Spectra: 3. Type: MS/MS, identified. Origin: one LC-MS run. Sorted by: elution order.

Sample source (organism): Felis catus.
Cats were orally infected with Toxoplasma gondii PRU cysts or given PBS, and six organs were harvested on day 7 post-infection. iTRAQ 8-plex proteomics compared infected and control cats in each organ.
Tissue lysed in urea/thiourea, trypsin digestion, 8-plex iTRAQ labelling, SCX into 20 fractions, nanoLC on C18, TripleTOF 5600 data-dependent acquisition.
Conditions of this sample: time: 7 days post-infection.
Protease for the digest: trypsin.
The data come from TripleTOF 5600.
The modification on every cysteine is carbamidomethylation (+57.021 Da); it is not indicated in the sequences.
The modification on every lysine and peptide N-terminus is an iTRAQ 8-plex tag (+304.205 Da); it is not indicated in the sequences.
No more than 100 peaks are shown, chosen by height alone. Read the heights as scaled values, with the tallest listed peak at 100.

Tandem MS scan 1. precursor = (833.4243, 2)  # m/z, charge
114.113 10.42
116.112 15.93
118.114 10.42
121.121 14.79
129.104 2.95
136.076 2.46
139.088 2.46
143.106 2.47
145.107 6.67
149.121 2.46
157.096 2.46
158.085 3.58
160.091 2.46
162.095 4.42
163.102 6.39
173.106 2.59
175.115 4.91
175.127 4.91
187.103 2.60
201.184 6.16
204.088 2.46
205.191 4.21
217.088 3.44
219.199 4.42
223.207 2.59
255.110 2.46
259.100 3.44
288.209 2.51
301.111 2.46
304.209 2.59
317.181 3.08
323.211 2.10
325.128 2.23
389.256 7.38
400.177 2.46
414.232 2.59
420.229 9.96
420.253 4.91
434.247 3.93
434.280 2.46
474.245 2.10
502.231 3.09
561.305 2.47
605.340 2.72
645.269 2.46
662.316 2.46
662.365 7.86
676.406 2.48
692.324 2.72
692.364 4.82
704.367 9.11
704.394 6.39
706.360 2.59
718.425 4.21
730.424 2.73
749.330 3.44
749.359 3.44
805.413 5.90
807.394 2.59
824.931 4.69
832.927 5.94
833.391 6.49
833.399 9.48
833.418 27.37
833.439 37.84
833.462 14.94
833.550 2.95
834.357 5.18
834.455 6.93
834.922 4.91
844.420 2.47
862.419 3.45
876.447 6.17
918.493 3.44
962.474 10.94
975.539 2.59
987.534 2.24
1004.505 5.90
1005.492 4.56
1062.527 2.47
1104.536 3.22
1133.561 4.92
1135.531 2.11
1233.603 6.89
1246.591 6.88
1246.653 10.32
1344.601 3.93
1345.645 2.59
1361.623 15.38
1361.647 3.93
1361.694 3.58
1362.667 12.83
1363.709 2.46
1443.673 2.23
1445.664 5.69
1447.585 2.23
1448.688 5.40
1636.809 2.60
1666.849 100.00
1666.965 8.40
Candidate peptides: {"DLEQGDVSETIR": "90%"}
Cleavages seen: 8 of 11
Neutral mass: 1664.834 Da
Residues whose order the peaks leave open: G5-D6, S8-E9, I11-R12
Explained peaks:
114.113	reporter
116.112	reporter
118.114	reporter
121.121	reporter
288.209	y2
389.256	y3
605.340	y5
662.365	b3
704.394	y6
824.931	precursor-NH3++
833.439	precursor++
876.447	y8
962.474	b6
1004.505	y9
1133.561	y10
1246.653	y11
1361.647	b10-NH3

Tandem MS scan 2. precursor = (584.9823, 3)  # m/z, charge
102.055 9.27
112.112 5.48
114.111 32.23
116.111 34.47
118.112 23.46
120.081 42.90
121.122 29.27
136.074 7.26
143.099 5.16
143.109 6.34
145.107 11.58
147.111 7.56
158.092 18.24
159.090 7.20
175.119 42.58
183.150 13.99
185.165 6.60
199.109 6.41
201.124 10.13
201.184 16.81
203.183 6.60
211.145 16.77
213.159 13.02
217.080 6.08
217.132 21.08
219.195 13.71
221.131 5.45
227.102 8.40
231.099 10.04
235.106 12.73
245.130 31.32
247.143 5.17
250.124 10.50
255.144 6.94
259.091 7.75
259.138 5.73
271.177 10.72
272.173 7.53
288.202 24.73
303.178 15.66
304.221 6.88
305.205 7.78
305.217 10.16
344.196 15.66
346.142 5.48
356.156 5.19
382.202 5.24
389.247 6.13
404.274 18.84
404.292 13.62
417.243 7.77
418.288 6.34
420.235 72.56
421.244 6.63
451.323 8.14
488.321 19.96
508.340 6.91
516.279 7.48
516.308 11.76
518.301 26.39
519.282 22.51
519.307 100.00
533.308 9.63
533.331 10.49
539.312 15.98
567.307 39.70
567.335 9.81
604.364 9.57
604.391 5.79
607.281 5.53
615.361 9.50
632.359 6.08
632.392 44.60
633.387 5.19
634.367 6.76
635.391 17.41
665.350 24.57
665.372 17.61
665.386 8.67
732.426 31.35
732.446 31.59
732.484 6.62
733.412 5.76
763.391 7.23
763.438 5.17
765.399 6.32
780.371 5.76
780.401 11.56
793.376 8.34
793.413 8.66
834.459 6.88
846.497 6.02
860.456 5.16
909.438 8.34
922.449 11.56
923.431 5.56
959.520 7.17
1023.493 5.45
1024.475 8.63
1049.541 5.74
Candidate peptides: {"DFPEEVPFVITR": "99%"}
Cleavages seen: 9 of 11
Neutral mass: 1751.925 Da
Residues whose order the peaks leave open: P3-E4, I10-T11
Explained peaks:
102.055	E immonium
114.111	reporter
116.111	reporter
118.112	reporter
121.122	reporter
158.092	y1-NH3
175.119	y1
259.138	y2-NH3
344.196	VPF internal
389.247	y3
420.235	b1
488.321	y4
539.312	a2
567.307	b2
635.391	y5
732.446	y6
793.413	b4
922.449	b5

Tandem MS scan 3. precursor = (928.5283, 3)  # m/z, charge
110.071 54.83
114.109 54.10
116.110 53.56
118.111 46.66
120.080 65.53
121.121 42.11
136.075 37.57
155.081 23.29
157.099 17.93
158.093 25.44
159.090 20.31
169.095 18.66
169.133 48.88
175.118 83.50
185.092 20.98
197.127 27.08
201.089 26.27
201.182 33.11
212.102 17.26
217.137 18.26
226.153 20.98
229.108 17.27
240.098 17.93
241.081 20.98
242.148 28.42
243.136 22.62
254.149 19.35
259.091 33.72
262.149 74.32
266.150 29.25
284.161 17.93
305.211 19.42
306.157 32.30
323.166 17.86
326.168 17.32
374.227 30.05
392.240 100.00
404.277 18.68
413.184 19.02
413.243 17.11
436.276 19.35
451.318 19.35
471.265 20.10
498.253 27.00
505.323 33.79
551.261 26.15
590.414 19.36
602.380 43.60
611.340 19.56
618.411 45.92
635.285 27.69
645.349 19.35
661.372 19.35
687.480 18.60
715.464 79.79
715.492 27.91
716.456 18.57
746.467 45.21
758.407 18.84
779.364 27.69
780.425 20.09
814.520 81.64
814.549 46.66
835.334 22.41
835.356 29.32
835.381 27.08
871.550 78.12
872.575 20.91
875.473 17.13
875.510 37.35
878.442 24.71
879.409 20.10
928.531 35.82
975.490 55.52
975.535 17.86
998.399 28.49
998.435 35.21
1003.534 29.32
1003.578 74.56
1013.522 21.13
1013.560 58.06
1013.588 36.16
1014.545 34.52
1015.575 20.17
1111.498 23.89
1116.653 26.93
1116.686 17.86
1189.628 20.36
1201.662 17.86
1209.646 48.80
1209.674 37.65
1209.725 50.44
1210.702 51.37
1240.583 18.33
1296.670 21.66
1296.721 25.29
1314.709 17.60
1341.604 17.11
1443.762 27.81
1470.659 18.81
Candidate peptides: {"SPLLVGPVSVSFSPVPSLAEIVER": "90%"}
Cleavages seen: 11 of 23
Neutral mass: 2782.563 Da
Residues whose order the peaks leave open: P2-L3, P7-S11, P14-V15, P16-A19, E20-E23
Explained peaks:
114.109	reporter
116.110	reporter
118.111	reporter
121.121	reporter
158.093	y1-NH3
175.118	y1
254.149	VGP internal
305.211	intact tag
392.240	b1
498.253	PSLAE internal
602.380	b3
611.340	PSLAEI internal
645.349	y5
715.464	b4
814.520	b5
871.550	b6
928.531	precursor+++
1013.560	y9
1209.674	y11
1296.721	y12
1443.762	y13